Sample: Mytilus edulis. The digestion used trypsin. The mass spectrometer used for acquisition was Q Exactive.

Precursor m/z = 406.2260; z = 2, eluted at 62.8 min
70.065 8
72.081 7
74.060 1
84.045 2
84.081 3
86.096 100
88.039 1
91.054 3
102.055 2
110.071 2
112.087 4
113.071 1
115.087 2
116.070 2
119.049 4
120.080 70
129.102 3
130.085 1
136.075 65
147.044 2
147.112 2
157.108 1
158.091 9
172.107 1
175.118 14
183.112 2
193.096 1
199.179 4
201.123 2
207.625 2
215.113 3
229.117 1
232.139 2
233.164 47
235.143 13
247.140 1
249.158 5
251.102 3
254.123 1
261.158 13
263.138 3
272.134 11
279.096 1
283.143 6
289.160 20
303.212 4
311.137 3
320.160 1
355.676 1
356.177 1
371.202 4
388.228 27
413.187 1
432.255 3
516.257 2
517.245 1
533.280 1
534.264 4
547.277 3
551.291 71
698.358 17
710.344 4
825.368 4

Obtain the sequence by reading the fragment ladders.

At charge 2+, a precursor m/z of 406.2260 gives a neutral mass of 810.437 Da.

y ladder from the C-terminus, baseline water + proton = 19.018:
y1 175.118: +156.100 = R
y2 232.139: +57.021 = G
y3 289.160: +57.021 = G
y4 388.228: +99.068 = V
y5 551.291: +163.063 = Y
y6 698.358: +147.067 = F
Subtracting the last y ion from MH+: 113.09 = L/I

LFYVGGR matches; calculated mass 810.439 Da. Telling L from I takes more than these masses.

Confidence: 99%
Explained peaks: 175.118 -> y(1); 232.139 -> y(2); 289.160 -> y(3); 388.228 -> y(4); 551.291 -> y(5); 698.358 -> y(6); 261.158 -> b(2); 157.108 -> y(1)-H2O; 158.091 -> y(1)-NH3; 215.113 -> y(2)-NH3; 272.134 -> y(3)-NH3; 371.202 -> y(4)-NH3; 534.264 -> y(5)-NH3; 233.164 -> a(2); 235.143 -> internal YV-CO; 263.138 -> internal YV; 283.143 -> internal FY-CO; 311.137 -> internal FY; 320.160 -> internal YVG; 72.081 -> V immonium; 86.096 -> L/I immonium; 112.087 -> R-NH3 immonium; 120.080 -> F immonium; 136.075 -> Y immonium